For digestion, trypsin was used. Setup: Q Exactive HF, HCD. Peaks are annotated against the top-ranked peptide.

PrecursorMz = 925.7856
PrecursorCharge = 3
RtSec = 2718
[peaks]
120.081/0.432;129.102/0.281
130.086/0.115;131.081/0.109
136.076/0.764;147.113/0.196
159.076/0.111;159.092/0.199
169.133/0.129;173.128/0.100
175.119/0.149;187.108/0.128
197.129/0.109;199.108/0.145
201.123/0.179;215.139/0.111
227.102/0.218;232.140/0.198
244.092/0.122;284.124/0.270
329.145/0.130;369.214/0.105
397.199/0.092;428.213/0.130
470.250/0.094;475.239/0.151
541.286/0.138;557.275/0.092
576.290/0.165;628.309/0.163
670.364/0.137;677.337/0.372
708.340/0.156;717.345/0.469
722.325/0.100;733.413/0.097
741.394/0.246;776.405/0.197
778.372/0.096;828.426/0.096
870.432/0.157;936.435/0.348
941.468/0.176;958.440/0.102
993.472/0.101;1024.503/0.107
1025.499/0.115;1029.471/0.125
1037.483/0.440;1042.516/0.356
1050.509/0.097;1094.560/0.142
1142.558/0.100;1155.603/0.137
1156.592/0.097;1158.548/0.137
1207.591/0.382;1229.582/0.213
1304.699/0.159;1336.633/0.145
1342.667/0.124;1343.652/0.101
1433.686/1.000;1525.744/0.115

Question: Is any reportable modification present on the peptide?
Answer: Modified: yes (carbamidomethylation on C5 and carbamidomethylation on C19).

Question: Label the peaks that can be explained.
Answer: y1 +R 175.119, y2 +G 232.140, y4 +GW 475.239, y5 +T 576.290, y6 +T 677.337, y7 +V 776.405, y8 +C[+57.0215] 936.435, y9 +T 1037.483, y11 +GL 1207.591, y12 +E 1336.633, y13 +P 1433.686, y13(2+) 717.345, b2 +IS 201.123, b5 +PVC[+57.0215] 557.275, b6 +L 670.364, b7 +A 741.394, b8 +S 828.426, b11 +SNE 1158.548, b12 +A 1229.582, b13 +L 1342.667, y13-H2O(2+) 708.340, a2 173.128, internal AS-CO 131.081, internal AS 159.076, internal PV-CO 169.133, internal PV 197.129, internal PE-CO 199.108, internal LT 215.139, internal PE 227.102, internal NE 244.092, internal PEG 284.124, internal NEAL 428.213, internal PVC[+57.0215]LAS 628.309, immonium W 159.092

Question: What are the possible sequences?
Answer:
  ISPVC[+57.0215]LASSNEALPEGLTC[+57.0215]VTTGWGR [0.99]

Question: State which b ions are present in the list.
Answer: b2, b5, b6, b7, b8, b11, b12 and b13.

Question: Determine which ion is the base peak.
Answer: The identity of the m/z 1433.686 peak is y13: the last 13 residues (PEGLTCVTTGWGR), charge 1+.

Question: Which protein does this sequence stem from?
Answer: Chymotrypsin like (CTRL, A0A8D0V5S1), residues 162 to 187; the same sequence is also encoded elsewhere (other genes: 2).

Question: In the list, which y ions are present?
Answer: y1, y2, y4, y5, y6, y7, y8, y9, y11, y12 and y13.